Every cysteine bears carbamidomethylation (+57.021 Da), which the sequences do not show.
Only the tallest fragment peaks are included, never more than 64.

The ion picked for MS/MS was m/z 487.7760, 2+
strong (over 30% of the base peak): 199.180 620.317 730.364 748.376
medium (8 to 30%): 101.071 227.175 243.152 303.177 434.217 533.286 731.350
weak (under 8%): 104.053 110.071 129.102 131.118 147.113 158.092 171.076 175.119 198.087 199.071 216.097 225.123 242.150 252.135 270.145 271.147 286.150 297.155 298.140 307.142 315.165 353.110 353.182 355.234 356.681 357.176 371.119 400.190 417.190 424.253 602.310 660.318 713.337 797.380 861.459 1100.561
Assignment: LIQSVMGAR
ID confidence: 99%
Chemical formula: C41H75N13O12S; Share of listed intensity explained: 88%; Bonds covered: 7 of 8; Neutral mass: 973.537 Da; Order taken from the database: G7-A8
Annotated peaks: y1 +R (175.119), y3 +GA (303.177), y4 +M (434.217), y5 +V (533.286), y6 +S (620.317), y7 +Q (748.376), y8 +I (861.459), b2 +LI (227.175), b3 +Q (355.234), y1-NH3 (158.092), y3-NH3 (286.150), y4-NH3 (417.190), y6-H2O (602.310), y7-H2O (730.364), y7-NH3 (731.350), b4-H2O (424.253), a2 (199.180), internal QS-H2O (198.087), internal QS (216.097), internal IQ (242.150), internal QSV-H2O (297.155), internal QSV (315.165), Q immonium (101.071), M immonium (104.053)

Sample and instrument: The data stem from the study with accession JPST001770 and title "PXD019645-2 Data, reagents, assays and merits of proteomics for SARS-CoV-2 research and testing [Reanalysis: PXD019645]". Digestion was done with trypsin. The experiment used Orbitrap Fusion Lumos as its mass spectrometer.